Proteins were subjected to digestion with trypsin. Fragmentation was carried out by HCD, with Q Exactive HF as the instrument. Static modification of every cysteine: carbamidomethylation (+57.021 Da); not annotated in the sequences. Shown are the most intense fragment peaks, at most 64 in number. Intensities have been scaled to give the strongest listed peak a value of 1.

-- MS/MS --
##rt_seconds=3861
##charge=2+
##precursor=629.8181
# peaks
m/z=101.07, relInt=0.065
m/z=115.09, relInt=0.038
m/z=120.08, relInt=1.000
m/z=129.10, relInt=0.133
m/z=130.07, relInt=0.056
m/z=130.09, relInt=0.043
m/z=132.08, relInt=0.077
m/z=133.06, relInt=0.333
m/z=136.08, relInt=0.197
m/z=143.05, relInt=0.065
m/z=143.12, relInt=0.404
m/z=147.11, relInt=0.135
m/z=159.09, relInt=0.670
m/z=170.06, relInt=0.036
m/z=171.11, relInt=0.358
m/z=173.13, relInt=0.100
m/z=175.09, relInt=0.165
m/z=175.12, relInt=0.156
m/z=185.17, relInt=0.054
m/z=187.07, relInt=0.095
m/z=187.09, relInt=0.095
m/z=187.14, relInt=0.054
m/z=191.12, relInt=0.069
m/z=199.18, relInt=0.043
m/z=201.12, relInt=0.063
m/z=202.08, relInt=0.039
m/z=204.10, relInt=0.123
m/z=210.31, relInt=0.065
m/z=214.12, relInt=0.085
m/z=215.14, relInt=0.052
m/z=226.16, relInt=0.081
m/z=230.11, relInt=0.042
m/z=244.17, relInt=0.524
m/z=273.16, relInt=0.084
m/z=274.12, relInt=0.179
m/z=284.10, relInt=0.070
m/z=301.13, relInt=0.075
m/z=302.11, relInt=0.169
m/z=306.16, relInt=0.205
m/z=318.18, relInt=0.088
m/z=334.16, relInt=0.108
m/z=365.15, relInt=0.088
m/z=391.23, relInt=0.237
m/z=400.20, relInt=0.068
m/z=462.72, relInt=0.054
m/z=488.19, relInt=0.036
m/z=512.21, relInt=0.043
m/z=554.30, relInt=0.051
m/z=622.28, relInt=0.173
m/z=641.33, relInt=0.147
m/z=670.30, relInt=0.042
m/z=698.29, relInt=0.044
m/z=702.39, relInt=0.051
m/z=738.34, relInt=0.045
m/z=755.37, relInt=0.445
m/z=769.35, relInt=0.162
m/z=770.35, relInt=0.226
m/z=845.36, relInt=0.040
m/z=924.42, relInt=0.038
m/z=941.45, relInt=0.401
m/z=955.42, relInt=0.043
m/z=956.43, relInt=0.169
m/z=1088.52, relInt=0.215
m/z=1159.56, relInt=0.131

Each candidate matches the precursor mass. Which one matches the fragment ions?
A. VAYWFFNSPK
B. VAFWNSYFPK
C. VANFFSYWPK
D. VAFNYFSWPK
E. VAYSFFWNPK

VAFWNSYFPK (B). Matched b and y ions per candidate: 5 for A, 11 for B, 5 for C, 7 for D and 5 for E.

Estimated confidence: 0.99
Peak assignments:
m/z 147.11: y1
m/z 244.17: y2
m/z 391.23: y3
m/z 554.30: y4
m/z 641.33: y5
m/z 755.37: y6
m/z 941.45: y7
m/z 1088.52: y8
m/z 1159.56: y9
m/z 171.11: b2
m/z 318.18: b3
m/z 129.10: y1-18
m/z 130.09: y1-17
m/z 226.16: y2-18
m/z 738.34: y6-17
m/z 924.42: y7-17
m/z 462.72: y7-17^2
m/z 143.12: a2
m/z 202.08: internal-NS
m/z 301.13: internal-WN
m/z 306.16: internal-FW-28
m/z 334.16: internal-FW
m/z 365.15: internal-NSY
m/z 512.21: internal-NSYF
m/z 120.08: imm. F
m/z 136.08: imm. Y
m/z 159.09: imm. W